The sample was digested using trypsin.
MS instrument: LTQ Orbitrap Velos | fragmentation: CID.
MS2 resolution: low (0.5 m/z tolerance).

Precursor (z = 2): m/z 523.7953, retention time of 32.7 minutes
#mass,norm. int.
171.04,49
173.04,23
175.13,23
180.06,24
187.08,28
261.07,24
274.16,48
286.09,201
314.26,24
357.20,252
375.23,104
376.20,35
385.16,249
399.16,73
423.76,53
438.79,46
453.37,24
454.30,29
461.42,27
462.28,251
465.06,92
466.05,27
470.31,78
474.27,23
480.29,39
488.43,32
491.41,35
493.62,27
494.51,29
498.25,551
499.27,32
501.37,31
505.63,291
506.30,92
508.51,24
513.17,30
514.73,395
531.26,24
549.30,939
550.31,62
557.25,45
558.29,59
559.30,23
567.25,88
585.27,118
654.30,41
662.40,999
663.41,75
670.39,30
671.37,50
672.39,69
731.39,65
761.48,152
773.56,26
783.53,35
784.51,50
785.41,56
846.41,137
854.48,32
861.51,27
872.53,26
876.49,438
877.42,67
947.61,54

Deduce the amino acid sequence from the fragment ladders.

For precursor m/z 523.7953 and charge 2+: neutral mass 1045.576 Da.

From the C-terminus, the y series, with water plus one proton (19.018) as its origin:
y1 175.13: +156.11 = R
y2 274.16: +99.03 = V
y3 375.23: +101.07 = T
y4 462.28: +87.05 = S
y5 549.30: +87.02 = S
y6 662.40: +113.10 = L/I
y7 761.48: +99.08 = V
y8 876.49: +115.01 = D
y9 947.61: +71.12 = A
The whole peptide (MH+) lies 98.97 above the last y ion, matching V

From a start of one proton (1.007), the b ions read from the N-terminal end:
b2 171.04: +170.03 = maybe A + V, or G + L/I; order not shown
b3 286.09: +115.05 = D
b4 385.16: +99.07 = V
b5 498.25: +113.09 = L/I
b6 585.27: +87.02 = S
b7 672.39: +87.12 = S
b9 872.53: +200.14 = maybe A + E, or C + P, or L/I + S, or T + V; order not shown
From the final b ion to the whole peptide (MH+ minus water): 156.04 = R

The peptide matched here is VADVLSSTVR; its mass is calculated as 1045.577 Da. Telling L from I takes more than these masses.

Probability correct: 99%
Annotation: y6+ (662.40); y5+ (549.30); b5+ (498.25); y8+ (876.49); precursor-H2O++ (514.73); a4+ or y3-H2O+ (357.20); y4+ (462.28); b4+ (385.16); b3+ (286.09); y7+ (761.48); b6+ (585.27); y3+ (375.23); b6-H2O+ (567.25); a5+ (470.31); y6+ isotope (663.41); b7+ (672.39); y8+ isotope (877.42); y5+ isotope (550.31); y9+ (947.61); b2+ (171.04); y2+ (274.16); y8++ (438.79); b7-H2O+ (654.30); b5-H2O+ (480.29); y3+ isotope (376.20); b5+ isotope (499.27); b9-H2O+ (854.48); b9+ (872.53); y5-H2O+ (531.26); y9++ (474.27); y1+ (175.13)